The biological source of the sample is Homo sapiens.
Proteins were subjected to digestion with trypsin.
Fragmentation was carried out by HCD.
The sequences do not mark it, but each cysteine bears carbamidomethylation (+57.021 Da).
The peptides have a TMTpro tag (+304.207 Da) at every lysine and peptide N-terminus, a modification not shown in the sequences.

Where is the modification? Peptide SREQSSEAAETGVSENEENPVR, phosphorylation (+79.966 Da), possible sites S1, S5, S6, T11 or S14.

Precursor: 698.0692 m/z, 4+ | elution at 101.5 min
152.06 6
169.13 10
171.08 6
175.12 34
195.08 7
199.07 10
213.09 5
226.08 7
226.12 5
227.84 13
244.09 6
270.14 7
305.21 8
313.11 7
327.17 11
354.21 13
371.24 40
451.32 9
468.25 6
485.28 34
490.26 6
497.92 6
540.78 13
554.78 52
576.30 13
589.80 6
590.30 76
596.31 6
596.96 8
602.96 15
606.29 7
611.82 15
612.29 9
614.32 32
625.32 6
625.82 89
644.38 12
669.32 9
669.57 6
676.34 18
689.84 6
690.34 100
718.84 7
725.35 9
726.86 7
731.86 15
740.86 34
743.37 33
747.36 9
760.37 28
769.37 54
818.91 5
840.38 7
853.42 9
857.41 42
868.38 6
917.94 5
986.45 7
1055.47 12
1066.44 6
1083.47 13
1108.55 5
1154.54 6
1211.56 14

Ion(s) b11²⁺ at 740.86, b12²⁺ at 769.37 and b13²⁺ at 818.91: match for S14, no match for T11. When tested against b8²⁺ at 590.30, b9²⁺ at 625.82 and b10²⁺ at 690.34, the placement at S14 holds and the placement at S6 does not. The ion evidence from b8²⁺ at 590.30, b9²⁺ at 625.82 and b10²⁺ at 690.34 matches a modified S14 and not a modification on S5. The modified residue is S14: SREQSSEAAETGVS(ph)ENEENPVR.

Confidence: almost certain, 99%
Explained peaks: 175.12: y1 | 226.08: EN-H2O internal | 244.09: EN internal | 305.21: intact tag | 354.21: y3-NH3 | 371.24: y3 | 468.25: y4-NH3 | 485.28: y4 | 490.26: b6²⁺ | 554.78: b7²⁺ | 590.30: b8²⁺ | 596.31: y5-H2O | 606.29: y11-H3PO4²⁺ | 614.32: y5 | 625.82: b9²⁺ | 690.34: b10²⁺ | 725.35: y6-H2O | 731.86: b11-H2O²⁺ | 740.86: b11²⁺ | 743.37: y6 | 760.37: b12-H2O²⁺ | 769.37: b12²⁺ | 818.91: b13²⁺ | 840.38: y7-NH3 | 853.42: b14-H3PO4²⁺ | 857.41: y7 | 917.94: b15-H3PO4²⁺ | 986.45: y8 | 1055.47: y9-H3PO4 | 1108.55: b7 | 1154.54: y10-H3PO4 | 1211.56: y11-H3PO4